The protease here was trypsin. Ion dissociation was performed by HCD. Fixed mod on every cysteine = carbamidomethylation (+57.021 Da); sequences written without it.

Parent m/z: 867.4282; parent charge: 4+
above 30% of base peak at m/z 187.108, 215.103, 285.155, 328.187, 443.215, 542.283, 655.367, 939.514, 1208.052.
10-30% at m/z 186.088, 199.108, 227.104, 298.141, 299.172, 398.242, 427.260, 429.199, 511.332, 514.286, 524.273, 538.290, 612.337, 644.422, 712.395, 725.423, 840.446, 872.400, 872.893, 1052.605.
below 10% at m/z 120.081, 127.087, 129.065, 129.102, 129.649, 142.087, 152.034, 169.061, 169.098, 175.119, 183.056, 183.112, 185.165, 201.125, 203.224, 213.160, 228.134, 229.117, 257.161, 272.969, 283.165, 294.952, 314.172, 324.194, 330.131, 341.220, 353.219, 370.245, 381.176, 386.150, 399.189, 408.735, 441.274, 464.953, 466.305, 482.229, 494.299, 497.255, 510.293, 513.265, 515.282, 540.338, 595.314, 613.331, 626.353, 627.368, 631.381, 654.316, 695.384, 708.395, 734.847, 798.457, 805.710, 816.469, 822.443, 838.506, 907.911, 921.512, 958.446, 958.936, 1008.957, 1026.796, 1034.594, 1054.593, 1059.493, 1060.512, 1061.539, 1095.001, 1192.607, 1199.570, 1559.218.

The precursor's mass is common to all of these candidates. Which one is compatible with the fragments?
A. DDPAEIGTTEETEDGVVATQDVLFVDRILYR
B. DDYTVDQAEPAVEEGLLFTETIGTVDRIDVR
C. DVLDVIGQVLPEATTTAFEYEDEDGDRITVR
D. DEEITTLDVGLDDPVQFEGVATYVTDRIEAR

Option C: DVLDVIGQVLPEATTTAFEYEDEDGDRITVR. Looking at matched b and y ions, we get 2 for A, 1 for B, 21 for C and 1 for D.

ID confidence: very strong
Ions assigned: imm(F) at 120.081 | y1+ at 175.119 | internal TV-H2O at 183.112 | internal VL-CO at 185.165 | internal GQ at 186.088 | a2+ at 187.108 | internal PE-CO at 199.108 | internal TV at 201.125 | internal VL at 213.160 | b2+ at 215.103 | internal PE at 227.104 | internal QV at 228.134 | internal LD at 229.117 | y2-NH3+ at 257.161 | internal GQV at 285.155 | internal PEA at 298.141 | internal IGQ at 299.172 | b3+ at 328.187 | internal QVL at 341.220 | internal VIGQ at 398.242 | internal PEAT at 399.189 | y7++ at 408.735 | internal LDVI at 441.274 | b4+ at 443.215 | a5+ at 514.286 | b5-H2O+ at 524.273 | b5+ at 542.283 | a6+ at 627.368 | y5+ at 644.422 | b6+ at 655.367 | b7+ at 712.395 | y7-H2O+ at 798.457 | y21+++ at 805.710 | y7+ at 816.469 | b8-H2O+ at 822.443 | b8+ at 840.446 | y14++ at 872.400 | y15++ at 907.911 | b9-H2O+ at 921.512 | b9+ at 939.514 | y16++ at 958.446 | y17++ at 1008.957 | b10-H2O+ at 1034.594 | b10+ at 1052.605 | y18++ at 1059.493 | y19++ at 1095.001 | y21++ at 1208.052